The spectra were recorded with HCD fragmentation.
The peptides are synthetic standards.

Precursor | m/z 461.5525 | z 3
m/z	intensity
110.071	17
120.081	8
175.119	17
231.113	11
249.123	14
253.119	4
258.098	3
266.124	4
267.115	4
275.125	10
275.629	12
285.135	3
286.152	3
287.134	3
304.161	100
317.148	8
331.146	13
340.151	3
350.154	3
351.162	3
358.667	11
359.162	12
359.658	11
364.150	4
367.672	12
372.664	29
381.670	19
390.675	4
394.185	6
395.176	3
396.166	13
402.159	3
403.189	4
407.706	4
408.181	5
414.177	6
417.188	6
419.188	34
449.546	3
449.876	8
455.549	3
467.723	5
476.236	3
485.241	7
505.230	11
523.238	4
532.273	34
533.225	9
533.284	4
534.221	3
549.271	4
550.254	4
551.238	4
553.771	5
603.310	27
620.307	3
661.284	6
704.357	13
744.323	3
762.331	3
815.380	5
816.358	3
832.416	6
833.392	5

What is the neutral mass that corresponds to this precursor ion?
First m/z − 1.00728, then × 3: 1381.636 Da.

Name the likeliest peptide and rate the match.
EFHHQTALDER
Chance of being right: 99%
Competing matches: nothing close

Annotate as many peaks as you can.
  175.119 y1
  304.161 y2
  419.188 y3
  532.273 y4
  603.310 y5
  704.357 y6
  832.416 y7
  485.241 y8 2+
  553.771 y9 2+
  414.177 b3
  551.238 b4
  340.151 b5 2+
  390.675 b6 2+
  286.152 y2-H2O
  287.134 y2-NH3
  402.159 y3-NH3
  407.706 y7-H2O 2+
  476.236 y8-H2O 2+
  396.166 b3-H2O
  533.225 b4-H2O
  267.115 b4-H2O 2+
  661.284 b5-H2O
  331.146 b5-H2O 2+
  762.331 b6-H2O
  381.670 b6-H2O 2+
  417.188 b7-H2O 2+
  249.123 a2
  523.238 a4
  455.549 precursor-H2O 3+
  266.124 internal HQ
  275.125 internal HH
  285.135 internal FH
  550.254 internal FHHQ
  110.071 imm H
  120.081 imm F

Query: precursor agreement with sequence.
A theoretical m/z of 461.5531 puts the error at -1.3 ppm.

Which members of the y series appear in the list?
y1, y2, y3, y4, y5, y6, y7, y8 and y9.

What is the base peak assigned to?
m/z 304.161 corresponds to y2, i.e. the last 2 residues (ER), charge 1+.